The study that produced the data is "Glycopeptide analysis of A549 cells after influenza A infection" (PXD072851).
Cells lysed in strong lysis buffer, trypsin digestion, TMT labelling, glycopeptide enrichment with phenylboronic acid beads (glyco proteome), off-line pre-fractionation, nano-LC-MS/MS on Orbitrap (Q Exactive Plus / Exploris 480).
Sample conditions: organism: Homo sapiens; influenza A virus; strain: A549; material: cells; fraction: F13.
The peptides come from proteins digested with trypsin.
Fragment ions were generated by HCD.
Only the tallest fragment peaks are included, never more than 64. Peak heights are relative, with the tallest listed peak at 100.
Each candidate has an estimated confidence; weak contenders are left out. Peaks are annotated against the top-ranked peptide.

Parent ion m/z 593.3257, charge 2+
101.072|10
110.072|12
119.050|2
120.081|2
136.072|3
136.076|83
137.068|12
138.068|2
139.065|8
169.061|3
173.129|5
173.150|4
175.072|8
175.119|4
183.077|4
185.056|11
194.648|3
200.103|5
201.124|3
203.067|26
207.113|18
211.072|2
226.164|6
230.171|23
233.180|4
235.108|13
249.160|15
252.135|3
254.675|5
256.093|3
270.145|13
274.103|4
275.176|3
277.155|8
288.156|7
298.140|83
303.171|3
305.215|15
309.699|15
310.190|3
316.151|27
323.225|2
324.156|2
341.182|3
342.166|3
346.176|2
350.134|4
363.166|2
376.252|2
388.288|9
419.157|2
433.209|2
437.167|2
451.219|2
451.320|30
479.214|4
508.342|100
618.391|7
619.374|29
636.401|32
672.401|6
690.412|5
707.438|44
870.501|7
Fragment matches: 451.320 y1 | 508.342 y2 | 636.401 y3 | 707.438 y4 | 870.501 y5 | 203.067 b2 | 316.151 b3 | 479.214 b4 | 618.391 y3-H2O | 619.374 y3-NH3 | 690.412 y4-NH3 | 185.056 b2-H2O | 298.140 b3-H2O | 175.072 a2 | 288.156 a3 | 451.219 a4 | 173.129 internal SL-CO | 200.103 internal AQ | 201.124 internal SL | 207.113 internal YA-CO | 235.108 internal YA | 249.160 internal LY-CO | 277.155 internal LY | 363.166 internal YAQ | 101.072 immonium Q | 136.076 immonium Y | 305.215 tag ion
Candidate peptides:
#1 DSLYAQGK(+304.21)	99%
Modifications: a TMTpro tag on K8
Formula: C46[13C]7H85N11[15N]2O17
Explained intensity: 76%
Protein's organism: Homo sapiens
Precursor neutral mass: 1184.637 Da
Order not shown by the fragments: D1-S2